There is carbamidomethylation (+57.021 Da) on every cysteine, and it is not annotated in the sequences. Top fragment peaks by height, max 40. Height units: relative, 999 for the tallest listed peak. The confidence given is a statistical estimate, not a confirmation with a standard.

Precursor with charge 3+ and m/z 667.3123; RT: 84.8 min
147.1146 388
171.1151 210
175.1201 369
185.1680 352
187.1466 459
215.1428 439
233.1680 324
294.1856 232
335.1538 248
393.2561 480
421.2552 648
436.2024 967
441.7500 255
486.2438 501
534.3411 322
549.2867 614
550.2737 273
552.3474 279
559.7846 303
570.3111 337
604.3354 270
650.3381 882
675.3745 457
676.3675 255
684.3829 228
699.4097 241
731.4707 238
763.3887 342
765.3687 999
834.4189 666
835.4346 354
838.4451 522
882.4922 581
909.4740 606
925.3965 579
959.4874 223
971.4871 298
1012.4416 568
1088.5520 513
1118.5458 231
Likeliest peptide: EPLVLFCESCDTLTCR
Reliability: 99%
Mods: only the fixed ones
Formula: C83H134N22O29S3
Calculated monoisotopic mass: 1998.8849 Da
Error: +15.1 ppm
Intensity explained: 39%
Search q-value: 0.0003
Source protein: Transcription intermediary factor 1-beta (TRIM28, Q13263)
Position in protein: 215-230
Specificity: one end was not made by the enzyme
Marked peaks: 765.37 [y6] | 436.20 [y3] | 650.34 [y5] | 421.26 [b4-H2O] | 549.29 [y4] | 925.40 [y7] | 1012.44 [y8] | 175.12 [y1] | 534.34 [b5-H2O] | 552.35 [b5] | 335.15 [y2] | 699.41 [b6]

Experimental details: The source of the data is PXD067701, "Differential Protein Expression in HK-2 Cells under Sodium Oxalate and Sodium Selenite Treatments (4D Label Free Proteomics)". Sample species: Homo sapiens. Experimental condition: strain: HK-2; material: cells. The peptides result from digestion with trypsin. Fragmentation by HCD; spectra measured on Q Exactive.